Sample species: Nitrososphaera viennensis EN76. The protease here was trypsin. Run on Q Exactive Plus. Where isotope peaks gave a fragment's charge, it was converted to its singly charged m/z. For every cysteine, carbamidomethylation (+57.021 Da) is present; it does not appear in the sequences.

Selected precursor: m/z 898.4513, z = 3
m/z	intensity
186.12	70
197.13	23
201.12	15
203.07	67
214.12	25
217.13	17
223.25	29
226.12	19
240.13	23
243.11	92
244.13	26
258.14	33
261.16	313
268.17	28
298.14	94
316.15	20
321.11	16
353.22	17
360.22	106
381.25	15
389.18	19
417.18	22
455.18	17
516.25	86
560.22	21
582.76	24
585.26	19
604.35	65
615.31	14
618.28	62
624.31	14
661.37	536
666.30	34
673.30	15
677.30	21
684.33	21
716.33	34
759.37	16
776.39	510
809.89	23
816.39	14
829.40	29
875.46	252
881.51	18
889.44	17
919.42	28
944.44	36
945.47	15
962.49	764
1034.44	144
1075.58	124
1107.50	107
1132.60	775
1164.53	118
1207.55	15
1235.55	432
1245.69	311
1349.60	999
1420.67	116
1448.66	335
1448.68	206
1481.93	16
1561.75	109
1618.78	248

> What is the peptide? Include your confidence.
{"DSLDELRDYGANVLGISVDGPFVNK": 0.99}

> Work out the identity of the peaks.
{"b12": 1349.60, "y11": 1132.60, "y9": 962.49, "y6": 661.37, "y7": 776.39, "b11": 1235.55, "b13": 1448.66, "y2": 261.16, "y12": 1245.69, "y8": 875.46, "b15": 1618.78, "y10": 1075.58, "b10": 1164.53, "a13": 1420.67, "b14": 1561.75, "b9": 1107.50, "y3": 360.22, "b3-H2O": 298.14, "int. GAN": 243.11, "int. NV-CO": 186.12, "b2": 203.07, "y5": 604.35, "b11²⁺": 618.28, "b8": 944.44, "b12-H2O²⁺": 666.30, "b13-NH3²⁺": 716.33, "int. GIS": 258.14, "b7": 829.40, "y2-NH3": 244.13, "int. NV": 214.12, "b10²⁺": 582.76, "int. GIS-H2O": 240.13, "b15²⁺": 809.89, "int. DGPF": 417.18, "b5": 560.22, "b3": 316.15, "y7-NH3": 759.37, "a11": 1207.55, "int. SL": 201.12, "y9-NH3": 945.47, "b6": 673.30}

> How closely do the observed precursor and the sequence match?
With a calculated m/z of 898.4521, the error comes to -0.9 ppm.

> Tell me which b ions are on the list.
b2, b3, b5, b6, b7, b8, b9, b10, b11, b12, b13, b14 and b15.

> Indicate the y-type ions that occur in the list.
y2, y3, y5, y6, y7, y8, y9, y10, y11 and y12.

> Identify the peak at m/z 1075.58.
What appears at m/z 1075.58 is y10, namely the last 10 residues (ISVDGPFVNK), charge 1+.